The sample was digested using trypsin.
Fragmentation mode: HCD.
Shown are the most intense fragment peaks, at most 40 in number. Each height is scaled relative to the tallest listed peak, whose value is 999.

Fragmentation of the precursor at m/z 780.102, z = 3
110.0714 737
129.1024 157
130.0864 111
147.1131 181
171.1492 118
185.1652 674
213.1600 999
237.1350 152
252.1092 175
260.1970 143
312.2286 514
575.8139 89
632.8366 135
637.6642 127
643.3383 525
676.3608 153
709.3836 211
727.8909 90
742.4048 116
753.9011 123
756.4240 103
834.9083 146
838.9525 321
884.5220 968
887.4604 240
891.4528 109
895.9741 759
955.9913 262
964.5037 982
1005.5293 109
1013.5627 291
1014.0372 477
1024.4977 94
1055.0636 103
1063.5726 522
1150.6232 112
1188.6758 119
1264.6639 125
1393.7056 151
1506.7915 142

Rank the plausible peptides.
IVVVHNGIIENHEPLREELK (high, 99%)

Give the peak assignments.
110.0714 imm H
129.1024 y1-H2O
130.0864 y1-NH3
147.1131 y1
185.1652 a2
213.1600 b2
237.1350 int. VH
252.1092 int. HN
260.1970 y2
312.2286 b3
575.8139 y9 2+
632.8366 y10 2+
676.3608 y17 3+
709.3836 y18 3+
727.8909 b13 2+
742.4048 y19 3+
753.9011 y12 2+
838.9525 y14 2+
884.5220 y7
887.4604 y15-NH3 2+
895.9741 y15 2+
955.9913 y16-NH3 2+
964.5037 y16 2+
1005.5293 y17-NH3 2+
1013.5627 y8
1014.0372 y17 2+
1055.0636 y18-NH3 2+
1063.5726 y18 2+
1150.6232 y9
1188.6758 b11
1264.6639 y10
1393.7056 y11
1506.7915 y12